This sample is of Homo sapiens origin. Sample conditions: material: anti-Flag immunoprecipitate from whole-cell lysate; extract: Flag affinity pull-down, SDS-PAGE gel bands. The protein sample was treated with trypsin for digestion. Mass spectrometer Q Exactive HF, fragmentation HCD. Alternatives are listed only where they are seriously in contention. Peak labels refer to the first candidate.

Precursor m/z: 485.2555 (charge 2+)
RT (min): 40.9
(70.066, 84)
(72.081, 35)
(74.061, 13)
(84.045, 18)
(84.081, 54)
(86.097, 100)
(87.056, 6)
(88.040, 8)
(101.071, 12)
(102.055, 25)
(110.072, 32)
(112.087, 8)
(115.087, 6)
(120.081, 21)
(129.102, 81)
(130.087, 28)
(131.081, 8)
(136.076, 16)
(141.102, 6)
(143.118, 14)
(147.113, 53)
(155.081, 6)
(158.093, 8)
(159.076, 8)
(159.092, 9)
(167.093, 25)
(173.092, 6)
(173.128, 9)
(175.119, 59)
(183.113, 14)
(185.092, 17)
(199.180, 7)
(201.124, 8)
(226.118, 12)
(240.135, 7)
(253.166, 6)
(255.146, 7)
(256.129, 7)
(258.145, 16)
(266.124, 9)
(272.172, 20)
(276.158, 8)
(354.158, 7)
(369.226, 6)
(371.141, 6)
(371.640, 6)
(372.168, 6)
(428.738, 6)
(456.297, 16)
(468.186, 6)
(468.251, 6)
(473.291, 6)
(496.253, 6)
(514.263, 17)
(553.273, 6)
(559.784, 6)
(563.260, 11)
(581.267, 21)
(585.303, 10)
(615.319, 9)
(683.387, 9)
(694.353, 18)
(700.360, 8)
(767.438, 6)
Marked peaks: y1 (147.113); y2 (276.158); b2 (266.124); b4 (468.186); b5 (581.267); b6 (694.353); y1-H2O (129.102); y1-NH3 (130.087); y2-H2O (258.145); b5-H2O (563.260); a1 (167.093); a5 (553.273); Imm-E-H2O (84.045); Imm-K-NH3 (84.081); Imm-L/I (86.097); Imm-D (88.040); Imm-E (102.055); Imm-H (110.072)
Potential peptides:
- [Carbamidomethyl]-HADSILEK (0.70)